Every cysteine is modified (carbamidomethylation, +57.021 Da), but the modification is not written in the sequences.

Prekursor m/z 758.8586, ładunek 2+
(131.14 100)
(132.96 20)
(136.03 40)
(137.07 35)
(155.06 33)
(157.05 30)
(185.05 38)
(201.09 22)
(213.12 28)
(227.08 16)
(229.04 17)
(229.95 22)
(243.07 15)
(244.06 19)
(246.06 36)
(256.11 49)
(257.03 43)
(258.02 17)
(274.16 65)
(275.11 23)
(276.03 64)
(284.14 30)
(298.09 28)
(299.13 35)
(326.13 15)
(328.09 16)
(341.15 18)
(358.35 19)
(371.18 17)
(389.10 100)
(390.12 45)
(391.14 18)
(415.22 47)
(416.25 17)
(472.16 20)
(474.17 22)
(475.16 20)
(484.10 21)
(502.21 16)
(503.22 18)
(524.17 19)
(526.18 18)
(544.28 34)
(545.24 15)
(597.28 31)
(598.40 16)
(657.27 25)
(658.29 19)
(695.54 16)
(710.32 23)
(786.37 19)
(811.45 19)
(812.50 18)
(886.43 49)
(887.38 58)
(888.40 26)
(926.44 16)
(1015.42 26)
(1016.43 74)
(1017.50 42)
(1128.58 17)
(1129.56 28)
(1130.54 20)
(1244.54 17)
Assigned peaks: 155.06 y1 | 284.14 y2 | 415.22 y3 | 544.28 y4 | 657.27 y5 | 886.43 y7 | 1015.42 y8 | 1128.58 y9 | 274.16 b2 | 389.10 b3 | 502.21 b4 | 526.18 y4-H2O | 256.11 b2-H2O | 371.18 b3-H2O | 246.06 a2 | 474.17 a4 | 416.25 y3 isotope | 545.24 y4 isotope
Best candidate: LCDLETQLEMEK(+8.01)
Probability correct: 99%
Alternative assignments: none
Mods: a heavy SILAC label on K12 | Monoisotopic mass: 1515.7040 Da | Mass error: -0.9 ppm | Explained intensity: 32% | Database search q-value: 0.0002 | Protein: Chromatin structure-remodeling complex protein RSC8 (RSC8, P43609) | Location: 447-458 | Protein's organism: Saccharomyces cerevisiae | Order not fixed by the main ion series: L1-C2, T6-Q7

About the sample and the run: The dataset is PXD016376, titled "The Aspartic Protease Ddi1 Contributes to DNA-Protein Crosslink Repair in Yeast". In terms of species, the sample is from Saccharomyces cerevisiae. Chromatin pellets in 8 M urea, reduced/alkylated, Benzonase plus LysC then trypsin digestion, C18 desalting; 50 cm C18 nano-LC (nLC1000) on Orbitrap Fusion, HCD/EThcD fragmentation, ion-trap MS/MS, SILAC quantification. The sample: material: chromatin fraction. The sample was digested using trypsin. Peptides were fragmented with HCD and the spectra were recorded on Orbitrap Fusion. Fragment masses are of low resolution, good to about 0.5 m/z.